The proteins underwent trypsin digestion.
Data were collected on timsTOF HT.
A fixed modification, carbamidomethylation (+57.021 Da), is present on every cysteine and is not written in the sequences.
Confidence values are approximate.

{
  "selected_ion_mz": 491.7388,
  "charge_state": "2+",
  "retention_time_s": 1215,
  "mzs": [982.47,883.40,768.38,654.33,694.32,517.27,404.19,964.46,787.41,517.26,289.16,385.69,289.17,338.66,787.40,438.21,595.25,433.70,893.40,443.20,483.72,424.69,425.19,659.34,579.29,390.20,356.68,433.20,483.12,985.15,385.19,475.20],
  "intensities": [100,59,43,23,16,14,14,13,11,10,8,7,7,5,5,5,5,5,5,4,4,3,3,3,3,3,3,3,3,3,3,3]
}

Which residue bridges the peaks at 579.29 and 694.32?
The residue mass of aspartate (D) is 115.03, which matches the gap of 115.03.

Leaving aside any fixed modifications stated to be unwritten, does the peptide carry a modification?
No modifications to list.

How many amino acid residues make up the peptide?
9 residues.

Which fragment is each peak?
289.17 [y2] | 404.19 [y3] | 517.27 [y4] | 654.33 [y5] | 768.38 [y7] | 883.40 [y8] | 579.29 [b6] | 694.32 [b7] | 433.20 [y8-H2O^2] | 433.70 [y8-NH3^2] | 338.66 [b7-H2O^2] | 982.47 [parent]

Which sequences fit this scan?
VDGGHLDNR - 99%

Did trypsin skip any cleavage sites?
None present.